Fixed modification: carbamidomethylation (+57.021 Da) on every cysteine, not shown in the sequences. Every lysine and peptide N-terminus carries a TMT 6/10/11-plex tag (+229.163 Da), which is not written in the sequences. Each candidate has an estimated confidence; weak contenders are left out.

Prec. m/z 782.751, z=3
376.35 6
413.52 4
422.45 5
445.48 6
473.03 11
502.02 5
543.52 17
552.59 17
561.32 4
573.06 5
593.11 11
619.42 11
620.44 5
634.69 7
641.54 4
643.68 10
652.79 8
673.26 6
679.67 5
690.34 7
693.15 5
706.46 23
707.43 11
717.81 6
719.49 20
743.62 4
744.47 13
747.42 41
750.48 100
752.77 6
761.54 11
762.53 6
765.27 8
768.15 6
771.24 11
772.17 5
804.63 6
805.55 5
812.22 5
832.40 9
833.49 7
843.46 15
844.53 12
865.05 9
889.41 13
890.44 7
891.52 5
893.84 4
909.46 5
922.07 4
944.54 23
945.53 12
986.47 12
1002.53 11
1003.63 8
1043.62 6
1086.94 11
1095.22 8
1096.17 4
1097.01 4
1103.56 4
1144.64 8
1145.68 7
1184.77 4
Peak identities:
  376.35 y1 +K
  619.42 y3 +NE
  706.46 y4 +S
  843.46 y5 +H
  944.54 y6 +T
  473.03 y6^2+
  1043.62 y7 +V
  1144.64 y8 +T
  690.34 b4
  761.54 b5 +A
  832.40 b6 +A
  889.41 b7 +G
  1002.53 b8 +L
  1103.56 b9 +T
  552.59 b9^2+
  652.79 b11^2+ +VT
  543.52 b9-18^2+
  593.11 b10-18^2+
  620.44 y3 M+1
  707.43 y4 M+1
  762.53 b5 M+1
  890.44 b7 M+1
  945.53 y6 M+1
  1003.63 b8 M+1
  1145.68 y8 M+1
Best candidate: EEMAAAGLTVTVTHSNEK
Match confidence: secure, 99%
Next best: none
Mods: only the fixed ones
Calculated monoisotopic mass: 2345.2303 Da
Intensity explained: 41%
Bonds covered: 13 of 17
Organism: Homo sapiens
Measured neutral mass: 2345.231 Da

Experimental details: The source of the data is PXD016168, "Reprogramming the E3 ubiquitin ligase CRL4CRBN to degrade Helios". This sample is of Homo sapiens origin. The study develops small-molecule molecular glues that reprogram the CRL4-CRBN E3 ligase to degrade the Treg transcription factor Helios. Global proteomics in Jurkat cells treated with DMSO (triplicate) or 1 µM of compound ALV1 or ALV2 for 4 hours assesses degradation selectivity, with all conditions multiplexed in one TMT 11-plex pool analysed as 24 fractions. The sample: run type: fraction series; strain: Jurkat; material: cells; health: T-cell acute lymphoblastic leukemia cell line; time: 4 hours; tmt channels: vehicle (DMSO) x3, ALV1 1 µM, ALV2 1 µM; fraction: 23. Protein digestion was performed with trypsin. How were the spectra acquired? On Orbitrap Fusion Lumos, using CID. Fragment m/z values are accurate only to about 0.5.